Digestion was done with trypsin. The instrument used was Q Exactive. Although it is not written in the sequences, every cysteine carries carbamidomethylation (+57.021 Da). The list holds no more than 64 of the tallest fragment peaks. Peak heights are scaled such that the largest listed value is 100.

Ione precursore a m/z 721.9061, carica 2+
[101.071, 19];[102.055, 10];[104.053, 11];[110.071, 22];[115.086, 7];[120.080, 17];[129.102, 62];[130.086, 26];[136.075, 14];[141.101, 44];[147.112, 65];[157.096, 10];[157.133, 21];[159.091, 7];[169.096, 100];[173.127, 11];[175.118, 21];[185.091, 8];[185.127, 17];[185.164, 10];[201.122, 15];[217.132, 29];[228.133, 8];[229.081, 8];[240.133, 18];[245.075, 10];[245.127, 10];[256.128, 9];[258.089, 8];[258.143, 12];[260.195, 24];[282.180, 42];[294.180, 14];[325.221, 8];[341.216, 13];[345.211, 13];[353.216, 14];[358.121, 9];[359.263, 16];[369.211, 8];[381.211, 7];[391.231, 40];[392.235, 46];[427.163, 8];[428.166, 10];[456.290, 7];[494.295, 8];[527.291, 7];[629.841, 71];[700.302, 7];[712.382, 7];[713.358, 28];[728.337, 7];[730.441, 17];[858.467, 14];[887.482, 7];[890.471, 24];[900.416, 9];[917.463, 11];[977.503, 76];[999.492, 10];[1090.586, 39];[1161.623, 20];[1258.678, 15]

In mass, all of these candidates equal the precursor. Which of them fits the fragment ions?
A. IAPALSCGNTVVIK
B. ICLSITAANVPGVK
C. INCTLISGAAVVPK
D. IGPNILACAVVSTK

A

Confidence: confident, 99%
What each peak is: {"129.102": "y_1-H2O", "130.086": "y_1-NH3", "147.112": "y_1", "157.133": "a_2", "185.127": "b_2", "240.133": "internal APA", "260.195": "y_2", "282.180": "b_3", "325.221": "a_4", "353.216": "b_4", "359.263": "y_3", "369.211": "internal PALS", "629.841": "y_12^2", "713.358": "b_7", "730.441": "y_7", "890.471": "y_8", "977.503": "y_9", "1090.586": "y_10", "1161.623": "y_11", "1258.678": "y_12"}